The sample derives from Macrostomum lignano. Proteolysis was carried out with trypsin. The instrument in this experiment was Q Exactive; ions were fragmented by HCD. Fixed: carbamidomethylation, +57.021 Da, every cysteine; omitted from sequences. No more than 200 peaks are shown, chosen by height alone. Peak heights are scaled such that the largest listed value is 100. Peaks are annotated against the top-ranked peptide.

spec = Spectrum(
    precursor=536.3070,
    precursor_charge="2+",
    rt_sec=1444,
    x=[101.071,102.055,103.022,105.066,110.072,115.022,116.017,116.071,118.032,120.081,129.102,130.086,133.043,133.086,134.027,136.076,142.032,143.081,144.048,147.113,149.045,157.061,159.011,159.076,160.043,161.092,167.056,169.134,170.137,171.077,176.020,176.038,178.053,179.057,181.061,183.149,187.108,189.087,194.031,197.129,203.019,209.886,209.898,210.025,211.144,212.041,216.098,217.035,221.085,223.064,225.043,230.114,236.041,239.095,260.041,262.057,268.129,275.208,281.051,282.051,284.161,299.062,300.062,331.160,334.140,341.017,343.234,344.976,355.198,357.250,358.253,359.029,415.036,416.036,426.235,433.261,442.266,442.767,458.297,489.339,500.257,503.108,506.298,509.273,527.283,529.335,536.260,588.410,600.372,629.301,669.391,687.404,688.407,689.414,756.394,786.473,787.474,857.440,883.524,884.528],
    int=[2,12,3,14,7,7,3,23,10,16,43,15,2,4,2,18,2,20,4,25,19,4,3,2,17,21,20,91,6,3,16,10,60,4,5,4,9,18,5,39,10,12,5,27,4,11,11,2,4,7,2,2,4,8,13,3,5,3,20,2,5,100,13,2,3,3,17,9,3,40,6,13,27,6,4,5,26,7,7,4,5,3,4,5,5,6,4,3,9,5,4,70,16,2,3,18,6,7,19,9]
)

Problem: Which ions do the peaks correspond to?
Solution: y1-H2O at 129.102, y1-NH3 at 130.086, y1 at 147.113, a2 at 161.092, b2-H2O at 171.077, b2 at 189.087, internal SAA at 230.114, b3-H2O at 268.129, internal PVS at 284.161, internal SAAT at 331.160, internal PVSA at 355.198, y3 at 357.250, y3 iso1 at 358.253, internal PVSAA at 426.235, y9-H2O(2+) at 433.261, y9(2+) at 442.266, y9(2+) iso1 at 442.767, y4 at 458.297, internal PVSAAT at 527.283, y5 at 529.335, y6 at 600.372, y7-H2O at 669.391, y7 at 687.404, y7 iso1 at 688.407, y7 iso2 at 689.414, y8 at 786.473, y8 iso1 at 787.474, y9 at 883.524, y9 iso1 at 884.528

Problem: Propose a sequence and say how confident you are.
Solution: STPVSAATPLK, probability 99%

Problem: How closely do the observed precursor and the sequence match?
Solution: m/z calculated: 536.3059. Resulting error: +2.1 ppm.